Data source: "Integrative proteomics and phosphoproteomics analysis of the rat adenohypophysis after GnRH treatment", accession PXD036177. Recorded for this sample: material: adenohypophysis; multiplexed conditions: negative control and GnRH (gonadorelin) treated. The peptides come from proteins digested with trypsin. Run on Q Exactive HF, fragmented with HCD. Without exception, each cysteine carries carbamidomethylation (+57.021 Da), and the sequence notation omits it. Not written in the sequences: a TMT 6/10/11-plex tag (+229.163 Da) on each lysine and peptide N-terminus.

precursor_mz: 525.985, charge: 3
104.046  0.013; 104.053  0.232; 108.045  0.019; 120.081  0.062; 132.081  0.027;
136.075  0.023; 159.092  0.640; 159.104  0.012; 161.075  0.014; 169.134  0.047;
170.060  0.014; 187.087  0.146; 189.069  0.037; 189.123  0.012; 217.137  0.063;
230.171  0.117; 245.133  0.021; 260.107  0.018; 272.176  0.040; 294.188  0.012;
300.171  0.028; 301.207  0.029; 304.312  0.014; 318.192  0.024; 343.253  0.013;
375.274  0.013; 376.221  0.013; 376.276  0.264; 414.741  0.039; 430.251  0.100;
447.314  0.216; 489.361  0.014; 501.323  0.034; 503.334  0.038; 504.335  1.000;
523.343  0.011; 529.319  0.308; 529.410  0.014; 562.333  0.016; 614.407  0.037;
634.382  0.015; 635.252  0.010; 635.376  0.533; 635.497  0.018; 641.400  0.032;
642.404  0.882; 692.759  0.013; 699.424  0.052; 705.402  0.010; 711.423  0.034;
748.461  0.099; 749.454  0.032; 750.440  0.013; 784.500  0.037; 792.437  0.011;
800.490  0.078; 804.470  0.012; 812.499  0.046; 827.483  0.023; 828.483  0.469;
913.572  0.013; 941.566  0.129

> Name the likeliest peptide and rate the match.
AEVLWLMGAK, 99%

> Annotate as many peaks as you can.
{"immonium M": 104.053, "immonium W": 159.092, "MG-CO internal": 161.075, "MG internal": 189.069, "LM-CO internal": 217.137, "tag ion": 230.171, "LM internal": 245.133, "MGA internal": 260.107, "LW-CO internal": 272.176, "LW internal": 300.171, "b1": 301.207, "y4++": 318.192, "y1": 376.276, "b2": 430.251, "y2": 447.314, "a3": 501.323, "y3": 504.335, "b3": 529.319, "a4": 614.407, "y4": 635.376, "b4": 642.404, "y5": 748.461, "a5": 800.490, "b5": 828.483, "a6": 913.572, "b6": 941.566}